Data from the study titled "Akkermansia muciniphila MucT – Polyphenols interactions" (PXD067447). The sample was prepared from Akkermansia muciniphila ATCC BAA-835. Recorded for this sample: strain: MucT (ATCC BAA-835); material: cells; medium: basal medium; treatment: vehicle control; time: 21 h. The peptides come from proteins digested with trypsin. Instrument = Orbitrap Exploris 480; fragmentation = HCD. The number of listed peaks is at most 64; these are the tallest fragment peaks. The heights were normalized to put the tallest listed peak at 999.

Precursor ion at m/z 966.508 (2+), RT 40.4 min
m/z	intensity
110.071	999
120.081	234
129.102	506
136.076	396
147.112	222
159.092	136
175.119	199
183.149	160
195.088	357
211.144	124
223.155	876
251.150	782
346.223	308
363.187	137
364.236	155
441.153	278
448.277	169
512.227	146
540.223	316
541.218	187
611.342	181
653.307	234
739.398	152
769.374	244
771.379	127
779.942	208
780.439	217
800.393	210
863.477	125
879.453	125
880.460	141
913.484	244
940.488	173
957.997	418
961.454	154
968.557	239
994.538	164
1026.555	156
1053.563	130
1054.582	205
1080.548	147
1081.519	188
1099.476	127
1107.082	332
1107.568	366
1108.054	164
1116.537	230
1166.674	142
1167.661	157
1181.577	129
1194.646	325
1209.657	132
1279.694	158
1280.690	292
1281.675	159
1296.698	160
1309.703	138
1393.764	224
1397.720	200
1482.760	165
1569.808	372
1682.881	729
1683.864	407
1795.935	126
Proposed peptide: HGMDVLAENLLQYSTIK
Certainty: 90%
Close rivals: none
Modifications: none | Molecular formula: C85H138N22O27S | Calculated mass: 1930.9822 Da | Intensity explained: 28% | From protein: DNA polymerase I (polA, B2UNN5) | Residues: 471-487 | Stretches of unproven order: H1-G2, M3-D4, A7-L11, S14-I16
Fragment assignments:
ion	m/z
imm. H	110.07
y1-18	129.10
precursor-17(2+)	958.00
imm. Y	136.08
b2	195.09
b5	540.22
b4	441.15
b6	653.31
y1	147.11
y5	611.34
y4	448.28
y11	1279.69
y6	739.40
a5	512.23